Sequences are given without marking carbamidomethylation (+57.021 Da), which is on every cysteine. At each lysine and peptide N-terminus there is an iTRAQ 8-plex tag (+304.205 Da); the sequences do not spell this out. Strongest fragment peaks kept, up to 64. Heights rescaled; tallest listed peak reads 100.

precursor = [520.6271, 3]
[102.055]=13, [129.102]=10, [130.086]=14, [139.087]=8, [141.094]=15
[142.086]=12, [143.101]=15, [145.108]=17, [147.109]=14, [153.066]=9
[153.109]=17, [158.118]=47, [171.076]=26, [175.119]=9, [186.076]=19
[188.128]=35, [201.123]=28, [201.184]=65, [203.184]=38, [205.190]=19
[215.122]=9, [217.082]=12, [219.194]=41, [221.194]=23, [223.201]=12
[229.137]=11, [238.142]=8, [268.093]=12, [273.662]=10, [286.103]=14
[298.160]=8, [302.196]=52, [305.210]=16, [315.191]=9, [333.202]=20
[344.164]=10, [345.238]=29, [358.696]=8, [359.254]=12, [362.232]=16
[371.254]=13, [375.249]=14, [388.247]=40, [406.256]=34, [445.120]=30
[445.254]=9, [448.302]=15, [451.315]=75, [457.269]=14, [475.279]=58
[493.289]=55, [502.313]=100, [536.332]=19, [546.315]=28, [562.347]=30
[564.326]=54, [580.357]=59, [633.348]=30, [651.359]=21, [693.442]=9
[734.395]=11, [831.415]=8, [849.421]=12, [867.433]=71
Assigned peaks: 102.06 (E immonium), 305.21 (tag ion), 406.26 (b1), 451.32 (y1), 475.28 (b2-18), 493.29 (b2), 536.33 (a3), 546.32 (b3-18), 562.35 (y2-18), 564.33 (b3), 580.36 (y2), 633.35 (b4-18), 651.36 (b4), 693.44 (y3), 734.40 (b5-18), 849.42 (b6-18), 867.43 (b6)
Proposed sequence: TSASTDIEK [99%]
Mods: only the fixed ones
Molecular formula: C52[13C]14H114N16[15N]2O24
Mass error: -4.4 ppm
Matched intensity: 38%
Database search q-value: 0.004
From protein: Microtubule-actin cross-linking factor 1 (Macf1, D3ZHV2)
Residues: 1454-1462

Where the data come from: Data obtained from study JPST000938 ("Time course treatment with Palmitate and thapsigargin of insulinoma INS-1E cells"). The sample originates from Rattus rattus. Cleavage enzyme: trypsin. Precursors were fragmented using HCD; instrument: LTQ Orbitrap Velos.